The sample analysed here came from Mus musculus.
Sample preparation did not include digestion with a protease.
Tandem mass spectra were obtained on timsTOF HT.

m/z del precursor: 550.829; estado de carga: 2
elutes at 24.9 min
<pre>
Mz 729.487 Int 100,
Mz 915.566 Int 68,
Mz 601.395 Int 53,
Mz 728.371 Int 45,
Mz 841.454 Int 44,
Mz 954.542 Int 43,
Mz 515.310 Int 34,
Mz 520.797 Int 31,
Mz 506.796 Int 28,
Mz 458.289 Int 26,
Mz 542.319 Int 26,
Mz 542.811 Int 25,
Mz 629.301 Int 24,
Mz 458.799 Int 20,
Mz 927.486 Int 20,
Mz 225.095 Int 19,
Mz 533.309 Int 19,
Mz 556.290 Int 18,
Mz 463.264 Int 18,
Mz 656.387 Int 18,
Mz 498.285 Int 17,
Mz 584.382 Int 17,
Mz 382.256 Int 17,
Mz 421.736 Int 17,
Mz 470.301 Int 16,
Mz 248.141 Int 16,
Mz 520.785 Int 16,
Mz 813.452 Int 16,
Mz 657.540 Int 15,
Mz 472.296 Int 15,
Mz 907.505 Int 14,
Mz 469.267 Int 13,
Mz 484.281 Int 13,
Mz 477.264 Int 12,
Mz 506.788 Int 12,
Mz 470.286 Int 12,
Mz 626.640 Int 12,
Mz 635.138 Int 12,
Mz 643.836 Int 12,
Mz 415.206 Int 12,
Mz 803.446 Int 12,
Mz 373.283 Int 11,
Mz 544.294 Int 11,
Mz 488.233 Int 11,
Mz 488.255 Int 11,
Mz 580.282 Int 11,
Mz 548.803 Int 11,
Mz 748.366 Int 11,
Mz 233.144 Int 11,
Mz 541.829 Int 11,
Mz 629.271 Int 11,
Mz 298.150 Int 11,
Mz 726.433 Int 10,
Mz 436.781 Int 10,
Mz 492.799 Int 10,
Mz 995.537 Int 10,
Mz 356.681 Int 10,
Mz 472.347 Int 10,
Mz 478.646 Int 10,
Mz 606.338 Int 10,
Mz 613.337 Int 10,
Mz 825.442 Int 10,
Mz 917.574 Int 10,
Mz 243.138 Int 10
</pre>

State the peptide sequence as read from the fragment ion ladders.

Since the precursor at m/z 550.829 has charge 2+, its neutral mass is 1099.643 Da.

Series: y; read from: C-terminus; start: water plus a proton (19.018):
y? 373.283: +354.265 = a gap that this step does not resolve
y? 472.347: +99.064 = V
y? 601.395: +129.048 = E
y? 729.487: +128.092 = K
y? 915.566: +186.079 = W
What remains between the final y ion and the whole peptide (MH+)? 185.08 = possibly A + N, or G + Q (order not shown)

Reading the b ions from the N-terminus, with a proton (1.007) as the start:
b? 629.301: +628.294 = a gap that this step does not resolve
b? 728.371: +99.070 = V
b? 841.454: +113.083 = L/I
b? 954.542: +113.088 = L/I
Delta mass, final b ion to full peptide (MH+ minus water): 128.10 = K

That gives <gap 185.08>WKEVLLK; these steps do not settle the rest. Any L could be I.

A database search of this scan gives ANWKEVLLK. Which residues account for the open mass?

185.08 = AN (calculated 185.080)
Calculated mass 1099.639 Da; observed 1099.643 Da.

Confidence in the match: 99%
Fragment ions: 729.487 y(6), 915.566 y(7), 601.395 y(5), 728.371 b(6), 841.454 b(7), 954.542 b(8), 515.310 y(8)²⁺, 506.796 y(8)-NH3²⁺, 458.289 y(7)²⁺, 542.319 precursor-NH3²⁺, 629.301 b(5), 470.301 int(KEVL), 469.267 b(8)-NH3²⁺, 373.283 y(3), 541.829 precursor-H2O²⁺, 472.347 y(4)